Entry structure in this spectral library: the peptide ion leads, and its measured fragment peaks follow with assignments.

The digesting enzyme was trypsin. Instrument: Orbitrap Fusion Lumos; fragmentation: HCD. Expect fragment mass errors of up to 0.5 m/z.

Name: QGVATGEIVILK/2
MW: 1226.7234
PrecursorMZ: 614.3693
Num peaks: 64
168.0 5
169.1 5
173.1 4
186.1 14 b2
240.1 12
260.2 18 y2
267.2 7 b3-H2O
268.1 22 b3-NH3
285.2 26 b3
300.2 4
301.2 5
311.2 6
338.3 5 b4-H2O
339.2 10 b4-NH3
356.2 4 b4
373.3 19 y3
394.2 4
399.3 8
401.2 4
419.5 4
422.3 9
440.3 10 b5-NH3
463.5 8
472.4 19 y4
473.3 4 y4 isotope
479.3 5
483.3 4
484.3 4
500.4 7
501.3 5
512.5 9
571.4 7
585.5 11 y5
586.4 4 y5 isotope
596.7 21
597.4 8
605.6 100 precursor-H2O^2
606.6 5
608.3 4
625.4 9 b7-H2O
626.4 8
684.5 5
714.6 7 y6
738.4 13 b8-H2O
739.4 7
771.6 49 y7
772.5 19 y7 isotope
797.5 4
837.5 22 b9-H2O
838.5 12
855.6 4
872.6 48 y8
873.7 21 y8 isotope
925.6 4 y9-H2O
943.6 50 y9
944.6 22 y9 isotope
950.6 14 b10-H2O
951.6 8
1042.7 11 y10
1043.7 7 y10 isotope
1063.7 6 b11-H2O
1064.6 4
1099.7 9 y11
1100.7 5 y11 isotope
Certainty: very high, 99%

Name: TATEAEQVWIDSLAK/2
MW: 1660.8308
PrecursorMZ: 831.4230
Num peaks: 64
173.1 43 b2
201.2 16 y2-NH3
218.2 18 y2
228.1 13
231.1 35
256.2 32 b3-H2O
274.1 28 b3
302.2 22
312.1 20
329.2 21
331.1 15
357.2 16
367.2 14
385.2 40 b4-H2O
403.2 24 b4
418.3 44 y4
428.3 16
431.3 13
456.2 43 b5-H2O
474.2 18 b5
502.2 13
514.2 13
533.3 54 y5
534.3 23 y5 isotope
539.3 18
559.3 21
569.5 17
570.4 15
582.5 13
585.3 22 b6-H2O
587.4 17
603.2 14 b6
628.0 17
642.2 15
646.4 51 y6
647.5 16 y6 isotope
658.3 14
693.2 20
700.3 16
713.3 19 b7-H2O
731.4 15 b7
736.6 13
768.2 13
812.5 24 b8-H2O
813.4 34
814.3 14
824.4 15
833.5 71
931.6 85 y8
932.5 33 y8 isotope
1041.6 15 y9-H2O
1042.6 27 y9-NH3
1043.6 15 y9-NH3 isotope
1059.6 75 y9
1060.7 34 y9 isotope
1170.7 18 y10-H2O
1188.7 95 y10
1189.7 44 y10 isotope
1259.6 100 y11
1260.7 55 y11 isotope
1388.8 31 y12
1389.8 31 y12 isotope
1489.9 25 y13
1490.9 18 y13 isotope
Certainty: very high, 99%